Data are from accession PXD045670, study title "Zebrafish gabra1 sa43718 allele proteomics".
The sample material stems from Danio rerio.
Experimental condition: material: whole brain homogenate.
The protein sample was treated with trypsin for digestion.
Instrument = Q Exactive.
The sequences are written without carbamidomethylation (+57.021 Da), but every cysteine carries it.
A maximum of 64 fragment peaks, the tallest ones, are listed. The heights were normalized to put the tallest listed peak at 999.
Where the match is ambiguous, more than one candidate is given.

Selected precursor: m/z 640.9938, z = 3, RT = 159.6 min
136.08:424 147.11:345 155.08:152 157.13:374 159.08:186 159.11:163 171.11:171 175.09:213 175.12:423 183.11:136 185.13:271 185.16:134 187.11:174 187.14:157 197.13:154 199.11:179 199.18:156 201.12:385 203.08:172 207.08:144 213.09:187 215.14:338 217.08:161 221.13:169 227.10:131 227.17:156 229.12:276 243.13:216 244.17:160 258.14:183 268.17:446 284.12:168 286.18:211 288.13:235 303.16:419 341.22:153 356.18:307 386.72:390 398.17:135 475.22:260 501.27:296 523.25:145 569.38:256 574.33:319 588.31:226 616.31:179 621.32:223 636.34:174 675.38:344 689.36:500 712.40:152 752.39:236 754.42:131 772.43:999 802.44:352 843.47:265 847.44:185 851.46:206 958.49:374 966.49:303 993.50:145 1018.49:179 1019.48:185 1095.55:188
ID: ASFATGVTDIDAPTNLATR - very likely, 90%
PTMs: none
Elemental formula: C82H133N23O30
Calculated mass: 1919.9589 Da
Explained intensity: 31%
Bond coverage: 7 of 18
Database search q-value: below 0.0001
Organism: Danio rerio
Ion assignments:
y1 175.12
y5 574.33
y6 675.38
y7 772.43
y7^2 386.72
y8 843.47
y9 958.49
b2 159.08
y7-H2O 754.42
b3-H2O 288.13
b7-H2O 616.31
int. TGV 258.14
int. LAT-H2O 268.17
int. DAP 284.12
int. LAT 286.18